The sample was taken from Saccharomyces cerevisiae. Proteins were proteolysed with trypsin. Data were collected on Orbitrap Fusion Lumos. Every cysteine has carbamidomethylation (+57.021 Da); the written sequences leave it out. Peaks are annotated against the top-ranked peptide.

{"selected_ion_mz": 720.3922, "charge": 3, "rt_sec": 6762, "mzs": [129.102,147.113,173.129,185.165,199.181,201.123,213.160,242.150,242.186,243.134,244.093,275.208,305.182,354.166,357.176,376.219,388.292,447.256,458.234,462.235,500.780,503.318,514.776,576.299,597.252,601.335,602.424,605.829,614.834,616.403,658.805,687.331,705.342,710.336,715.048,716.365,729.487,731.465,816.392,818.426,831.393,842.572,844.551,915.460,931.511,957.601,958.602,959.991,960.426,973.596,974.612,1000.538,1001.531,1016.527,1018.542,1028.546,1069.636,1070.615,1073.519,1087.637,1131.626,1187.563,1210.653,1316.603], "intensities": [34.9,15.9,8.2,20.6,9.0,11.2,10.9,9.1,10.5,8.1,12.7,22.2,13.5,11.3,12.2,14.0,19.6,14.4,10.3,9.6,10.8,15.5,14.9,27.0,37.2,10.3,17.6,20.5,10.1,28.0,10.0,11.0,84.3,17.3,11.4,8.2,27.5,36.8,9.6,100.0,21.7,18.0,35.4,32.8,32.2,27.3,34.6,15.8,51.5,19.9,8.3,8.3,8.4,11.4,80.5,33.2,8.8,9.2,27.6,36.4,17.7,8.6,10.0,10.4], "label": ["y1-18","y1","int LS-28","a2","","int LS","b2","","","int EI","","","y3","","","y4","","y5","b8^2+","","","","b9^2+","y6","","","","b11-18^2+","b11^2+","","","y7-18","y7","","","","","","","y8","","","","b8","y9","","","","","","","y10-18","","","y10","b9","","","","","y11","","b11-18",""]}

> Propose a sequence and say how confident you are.
VLNM(ox)KPSEILSLIEEAAGTK [0.99]

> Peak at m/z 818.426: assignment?
The peak at m/z 818.426 is the ion y8, which here means the last 8 residues (IEEAAGTK), charge 1+.

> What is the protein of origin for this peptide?
Structural maintenance of chromosomes protein 2 (SMC2, P38989), residues 153 to 172.

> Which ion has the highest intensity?
You are looking at y8 at m/z 818.426, which corresponds to the last 8 residues (IEEAAGTK), charge 1+.